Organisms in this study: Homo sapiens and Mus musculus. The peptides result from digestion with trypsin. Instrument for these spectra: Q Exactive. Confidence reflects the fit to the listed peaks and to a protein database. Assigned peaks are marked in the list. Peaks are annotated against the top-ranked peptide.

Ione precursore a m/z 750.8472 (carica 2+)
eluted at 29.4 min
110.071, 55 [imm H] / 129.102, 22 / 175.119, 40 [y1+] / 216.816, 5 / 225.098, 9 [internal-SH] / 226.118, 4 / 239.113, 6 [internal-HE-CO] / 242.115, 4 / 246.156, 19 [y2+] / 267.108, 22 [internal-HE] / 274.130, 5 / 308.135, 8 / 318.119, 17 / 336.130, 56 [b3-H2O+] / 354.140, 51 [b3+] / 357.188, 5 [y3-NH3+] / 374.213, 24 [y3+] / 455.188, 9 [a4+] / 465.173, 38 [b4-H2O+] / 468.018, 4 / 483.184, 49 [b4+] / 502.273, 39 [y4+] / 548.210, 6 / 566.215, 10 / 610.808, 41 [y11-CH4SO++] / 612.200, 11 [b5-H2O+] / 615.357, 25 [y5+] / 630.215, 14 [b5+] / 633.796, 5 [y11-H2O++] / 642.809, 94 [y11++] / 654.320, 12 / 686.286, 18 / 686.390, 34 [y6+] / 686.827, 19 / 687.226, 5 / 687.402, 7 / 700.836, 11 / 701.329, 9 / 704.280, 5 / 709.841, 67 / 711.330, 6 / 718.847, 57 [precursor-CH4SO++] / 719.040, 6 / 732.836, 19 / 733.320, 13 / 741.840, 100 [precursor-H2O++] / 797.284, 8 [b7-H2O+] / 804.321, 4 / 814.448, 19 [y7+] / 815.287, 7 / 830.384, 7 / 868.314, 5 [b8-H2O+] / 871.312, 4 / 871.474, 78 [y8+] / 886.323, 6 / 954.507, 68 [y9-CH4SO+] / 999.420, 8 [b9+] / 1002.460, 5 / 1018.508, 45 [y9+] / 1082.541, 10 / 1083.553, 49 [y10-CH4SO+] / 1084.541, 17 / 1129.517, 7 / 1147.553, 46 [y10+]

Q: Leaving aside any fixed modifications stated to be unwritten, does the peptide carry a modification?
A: Yes, modified as follows: oxidation on M5.

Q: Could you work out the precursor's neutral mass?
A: The value is 1499.680 Da, the product of (m/z − 1.00728) and 2.

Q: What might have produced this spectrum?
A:
  ESHEM[Oxidation]GQALQQAR [99%]

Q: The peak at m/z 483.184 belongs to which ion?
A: Peak at m/z 483.184, assigned b4+: the first 4 residues (ESHE), charge 1+.

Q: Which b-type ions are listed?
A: b3, b4, b5 and b9.

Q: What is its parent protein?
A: Sperm-associated antigen 5 (SPAG5, Q96R06, Homo sapiens), residues 489 to 501.